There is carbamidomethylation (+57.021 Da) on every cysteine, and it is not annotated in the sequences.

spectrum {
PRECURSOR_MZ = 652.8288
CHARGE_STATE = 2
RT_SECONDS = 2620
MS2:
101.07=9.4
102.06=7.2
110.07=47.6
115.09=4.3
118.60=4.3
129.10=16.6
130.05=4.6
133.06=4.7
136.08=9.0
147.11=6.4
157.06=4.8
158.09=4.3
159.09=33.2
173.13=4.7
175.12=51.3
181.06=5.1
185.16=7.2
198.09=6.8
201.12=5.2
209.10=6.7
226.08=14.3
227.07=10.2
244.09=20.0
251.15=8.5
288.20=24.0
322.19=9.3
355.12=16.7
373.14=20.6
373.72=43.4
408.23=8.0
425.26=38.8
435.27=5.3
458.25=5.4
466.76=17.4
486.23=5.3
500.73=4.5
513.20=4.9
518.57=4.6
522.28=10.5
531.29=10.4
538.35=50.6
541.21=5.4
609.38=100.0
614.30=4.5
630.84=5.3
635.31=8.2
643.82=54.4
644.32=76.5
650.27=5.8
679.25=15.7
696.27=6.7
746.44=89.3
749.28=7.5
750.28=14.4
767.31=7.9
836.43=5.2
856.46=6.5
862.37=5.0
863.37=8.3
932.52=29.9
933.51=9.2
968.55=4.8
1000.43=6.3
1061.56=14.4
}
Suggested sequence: QDEWHALHLR - secure, 99%
Modified residues: none | Molecular formula: C58H85N19O16 | Precursor mass error: +0.7 ppm | Share of listed intensity explained: 85% | Bonds covered: 8 of 9 | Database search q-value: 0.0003 | Observed mass: 1303.643 Da
Peak assignments:
- y(1), 175.12
- y(2), 288.20
- y(3), 425.26
- y(4), 538.35
- y(5), 609.38
- y(6), 746.44
- y(6)++, 373.72
- y(7), 932.52
- y(7)++, 466.76
- y(8), 1061.56
- y(8)++, 531.29
- b(2), 244.09
- b(3), 373.14
- b(5), 696.27
- b(6), 767.31
- y(1)-NH3, 158.09
- y(3)-NH3, 408.23
- y(7)-NH3++, 458.25
- y(8)-H2O++, 522.28
- b(2)-H2O, 226.08
- b(2)-NH3, 227.07
- b(3)-H2O, 355.12
- b(4)-H2O, 541.21
- b(5)-NH3, 679.25
- b(6)-NH3, 750.28
- b(7)-NH3, 863.37
- b(8)-NH3, 1000.43
- a(1), 101.07
- prec-H2O++, 643.82
- prec-NH3++, 644.32
- internal-HA, 209.10
- internal-LH, 251.15
- internal-HAL, 322.19
- internal-ALHL, 435.27
- immonium E, 102.06
- immonium H, 110.07
- immonium W, 159.09

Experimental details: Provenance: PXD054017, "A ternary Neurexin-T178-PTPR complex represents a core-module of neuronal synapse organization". The study's record names Mus musculus and Rattus norvegicus. The protease here was trypsin.